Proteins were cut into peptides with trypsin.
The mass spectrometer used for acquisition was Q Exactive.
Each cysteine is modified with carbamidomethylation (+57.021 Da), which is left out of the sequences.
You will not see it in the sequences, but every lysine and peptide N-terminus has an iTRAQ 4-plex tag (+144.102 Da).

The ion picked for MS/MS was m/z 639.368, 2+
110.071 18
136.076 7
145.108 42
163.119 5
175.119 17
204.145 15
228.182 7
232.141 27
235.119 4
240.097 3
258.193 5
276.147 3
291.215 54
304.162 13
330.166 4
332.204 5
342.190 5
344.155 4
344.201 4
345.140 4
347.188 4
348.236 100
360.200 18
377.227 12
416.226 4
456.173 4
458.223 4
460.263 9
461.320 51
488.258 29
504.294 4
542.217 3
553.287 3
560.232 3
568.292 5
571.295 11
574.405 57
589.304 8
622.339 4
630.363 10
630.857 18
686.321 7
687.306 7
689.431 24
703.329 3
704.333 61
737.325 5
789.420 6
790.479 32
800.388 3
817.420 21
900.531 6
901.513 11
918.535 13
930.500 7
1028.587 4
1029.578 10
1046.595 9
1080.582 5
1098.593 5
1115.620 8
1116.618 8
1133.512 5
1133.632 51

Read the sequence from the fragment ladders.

The 2+ precursor ion, m/z 639.368, has neutral mass 1276.721 Da.

y ions: C-terminus first, starting mass water plus a proton (19.018):
y1 291.215: +272.197 = K(+144.10)
y2 348.236: +57.021 = G
y3 461.320: +113.084 = L/I
y4 574.405: +113.085 = L/I
y5 689.431: +115.026 = D
y6 790.479: +101.048 = T
y7 918.535: +128.056 = Q
y8 1046.595: +128.060 = Q
From the final y ion to the whole peptide (MH+): 231.13 = S with the terminal +144.10

Take a proton (1.007) as the start and read the b series from the N-terminus:
b1 232.141: +231.134 = S with the terminal +144.10
b2 360.200: +128.059 = Q
b3 488.258: +128.058 = Q
b4 589.304: +101.046 = T
b5 704.333: +115.029 = D
b6 817.420: +113.087 = L/I
b7 930.500: +113.080 = L/I
Beyond the last b ion, up to the whole peptide (MH+, less water): 329.22 = maybe G + K(+144.10); order not shown

The peptide assignment is SQQTDLLGK, for which the calculated mass is 1276.723 Da. The steps do not tell L from I, so the letters chosen there are not shown by the ladders.

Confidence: 0.99
Peak annotations:
- y2, 348.236
- b5, 704.333
- y4, 574.405
- y1, 291.215
- y3, 461.320
- whole tag, 145.108
- y6, 790.479
- b3, 488.258
- b1, 232.141
- y5, 689.431
- b6, 817.420
- precursor-NH3 2+, 630.857
- b2, 360.200
- a1, 204.145
- y7, 918.535
- y7-NH3, 901.513
- b4-H2O, 571.295
- y8-NH3, 1029.578
- precursor-H2O 2+, 630.363
- a3, 460.263
- y8, 1046.595
- b4, 589.304
- b5-NH3, 687.306
- b5-H2O, 686.321
- b7, 930.500
- a6, 789.420
- y7-H2O, 900.531
- a2, 332.204
- b2-H2O, 342.190
- int(QTDL), 458.223
- int(QTD), 345.140
- y8-H2O, 1028.587
- int(TDL), 330.166
- b6-NH3, 800.388